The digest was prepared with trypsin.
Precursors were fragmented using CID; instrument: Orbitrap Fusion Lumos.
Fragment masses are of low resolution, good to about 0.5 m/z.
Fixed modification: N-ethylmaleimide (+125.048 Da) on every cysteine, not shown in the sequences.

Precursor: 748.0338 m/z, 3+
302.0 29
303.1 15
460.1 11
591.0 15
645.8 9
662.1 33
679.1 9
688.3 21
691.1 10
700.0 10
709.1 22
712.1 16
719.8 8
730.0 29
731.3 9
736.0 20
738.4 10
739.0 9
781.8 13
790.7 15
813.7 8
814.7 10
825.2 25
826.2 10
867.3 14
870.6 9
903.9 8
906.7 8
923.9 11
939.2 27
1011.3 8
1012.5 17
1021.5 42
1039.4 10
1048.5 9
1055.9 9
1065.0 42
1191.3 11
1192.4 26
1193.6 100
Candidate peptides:
1. ISGIMHVEN[Deamidated]GTYNYAMSILK | 0.90
Modified residues: deamidation on N9
Chemical formula: C99H156N24O31S2
Calculated mass: 2241.0810 Da
Error: -0.6 ppm
Backbone bonds with an ion: 9 of 19
Residues the ladder does not order: G3-M5, H6-E8, N9-Y12, A15-M16, S17-L19
What each peak is: 1065.0 -> y_19++, 1021.5 -> y_18++, 662.1 -> y_6+, 939.2 -> y_8+, 825.2 -> y_7+, 709.1 -> b_13++, 688.3 -> y_12++, 790.7 -> b_14++, 867.3 -> b_8+, 781.8 -> b_14-H2O++, 460.1 -> y_4+, 1039.4 -> b_10+ or b_19-H2O++, 1048.5 -> b_19++, 679.1 -> y_12-H2O++, 1055.9 -> y_19-H2O++, 870.6 -> y_15++